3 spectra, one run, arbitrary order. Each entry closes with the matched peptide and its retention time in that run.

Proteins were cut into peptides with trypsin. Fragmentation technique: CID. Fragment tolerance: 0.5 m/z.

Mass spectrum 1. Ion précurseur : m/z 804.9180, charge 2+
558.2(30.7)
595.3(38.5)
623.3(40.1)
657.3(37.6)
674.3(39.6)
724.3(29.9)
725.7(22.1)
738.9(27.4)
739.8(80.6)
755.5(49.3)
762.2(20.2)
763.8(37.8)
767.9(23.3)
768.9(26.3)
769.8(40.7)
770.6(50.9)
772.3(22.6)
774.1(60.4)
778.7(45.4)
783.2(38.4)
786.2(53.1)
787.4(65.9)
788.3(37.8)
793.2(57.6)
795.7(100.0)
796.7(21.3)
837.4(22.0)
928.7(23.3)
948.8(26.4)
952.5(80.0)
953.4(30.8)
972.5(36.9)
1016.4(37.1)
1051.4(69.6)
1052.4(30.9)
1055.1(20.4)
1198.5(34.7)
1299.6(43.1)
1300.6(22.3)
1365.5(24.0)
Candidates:
  VPITFVDITTMSER - almost certain, 99%
Matched peaks:
795.7  p-18^2
952.5  y8
1051.4  y9
755.5  y13^2
1299.6  y11
623.3  y5
657.3  b6
1198.5  y10
1052.4  y9 isotope
953.4  y8 isotope
558.2  b5
724.3  y6
772.3  b7
1300.6  y11 isotope
837.4  y7
RT: 70.9 min

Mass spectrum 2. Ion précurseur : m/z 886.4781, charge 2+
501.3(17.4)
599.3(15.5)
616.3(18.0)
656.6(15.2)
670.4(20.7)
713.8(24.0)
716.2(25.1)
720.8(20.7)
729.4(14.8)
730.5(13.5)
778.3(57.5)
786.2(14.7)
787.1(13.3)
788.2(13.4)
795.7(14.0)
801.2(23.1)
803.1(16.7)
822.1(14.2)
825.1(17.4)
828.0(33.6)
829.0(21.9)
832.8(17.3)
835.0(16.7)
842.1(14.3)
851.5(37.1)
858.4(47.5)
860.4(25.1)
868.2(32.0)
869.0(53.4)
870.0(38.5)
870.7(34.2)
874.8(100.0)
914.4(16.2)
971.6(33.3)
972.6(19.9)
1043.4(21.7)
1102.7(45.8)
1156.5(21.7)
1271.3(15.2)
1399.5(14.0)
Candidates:
  LDLQEAMLELDQILK - almost certain, 99%
Matched peaks:
858.4  y7
1102.7  y9
971.6  y8
801.2  b7
1043.4  b9
1156.5  b10
670.4  b6
972.6  y8 isotope
616.3  y5
501.3  y4
914.4  b8
599.3  b5
729.4  y6
1399.5  b12
RT: 103.2 min

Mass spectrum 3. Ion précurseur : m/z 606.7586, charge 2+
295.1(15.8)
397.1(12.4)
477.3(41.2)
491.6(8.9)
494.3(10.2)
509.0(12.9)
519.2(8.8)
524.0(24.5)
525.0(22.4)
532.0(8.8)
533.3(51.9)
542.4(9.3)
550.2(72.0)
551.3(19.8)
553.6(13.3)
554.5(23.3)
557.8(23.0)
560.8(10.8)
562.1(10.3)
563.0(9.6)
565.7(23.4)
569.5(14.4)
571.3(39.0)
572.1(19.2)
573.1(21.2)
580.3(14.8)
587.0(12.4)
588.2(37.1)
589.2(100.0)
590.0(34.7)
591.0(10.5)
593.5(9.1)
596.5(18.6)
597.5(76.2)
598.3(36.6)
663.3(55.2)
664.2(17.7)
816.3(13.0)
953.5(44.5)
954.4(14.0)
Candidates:
  MQHEHPGTFE - almost certain, 99%
Matched peaks:
597.5  p-18^2
550.2  y5
663.3  b5
533.3  b9^2
953.5  y8
477.3  y8^2
551.3  y5 isotope
664.2  b5 isotope
295.1  y2
954.4  y8 isotope
816.3  y7
397.1  b3
RT: 19.4 min